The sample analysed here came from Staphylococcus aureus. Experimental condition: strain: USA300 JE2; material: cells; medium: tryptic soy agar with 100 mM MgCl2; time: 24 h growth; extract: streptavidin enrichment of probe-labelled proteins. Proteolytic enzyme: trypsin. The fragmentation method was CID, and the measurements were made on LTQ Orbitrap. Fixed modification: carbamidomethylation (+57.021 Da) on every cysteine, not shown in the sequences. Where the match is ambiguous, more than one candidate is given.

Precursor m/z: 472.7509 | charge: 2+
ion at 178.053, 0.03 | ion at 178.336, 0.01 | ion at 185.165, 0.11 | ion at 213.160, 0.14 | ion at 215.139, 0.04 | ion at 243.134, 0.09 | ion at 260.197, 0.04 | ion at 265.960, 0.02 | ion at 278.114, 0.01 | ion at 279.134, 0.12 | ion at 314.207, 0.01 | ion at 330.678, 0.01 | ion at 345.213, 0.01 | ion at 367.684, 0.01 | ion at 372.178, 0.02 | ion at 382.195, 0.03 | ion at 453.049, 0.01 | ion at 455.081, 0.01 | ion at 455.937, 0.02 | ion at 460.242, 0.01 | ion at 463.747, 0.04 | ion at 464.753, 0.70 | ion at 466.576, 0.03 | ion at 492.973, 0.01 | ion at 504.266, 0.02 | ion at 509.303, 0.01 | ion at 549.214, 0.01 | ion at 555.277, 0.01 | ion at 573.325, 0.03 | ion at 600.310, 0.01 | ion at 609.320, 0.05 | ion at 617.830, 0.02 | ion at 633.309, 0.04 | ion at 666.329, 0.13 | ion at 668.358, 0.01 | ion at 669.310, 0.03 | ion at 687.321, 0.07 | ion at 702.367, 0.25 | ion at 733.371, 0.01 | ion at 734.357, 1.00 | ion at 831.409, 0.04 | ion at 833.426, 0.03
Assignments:
345.21 y3+ +TPK
460.24 y4+ +D
573.33 y5+ +I
702.37 y6+ +E
831.41 y7+ +E
243.13 b2+ +IE
372.18 b3+ +E
215.14 a2+
463.75 prec-H2O++
First choice: IEEIDTPK
Match confidence: secure
Mods: none | Chemical formula: C41H69N9O16 | Calculated mass: 943.4862 Da | Error: +1.1 ppm | Cleavages seen: 5 of 7 | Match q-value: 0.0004 | Precursor neutral mass: 943.487 Da | Residues whose order the peaks leave open: T6-K8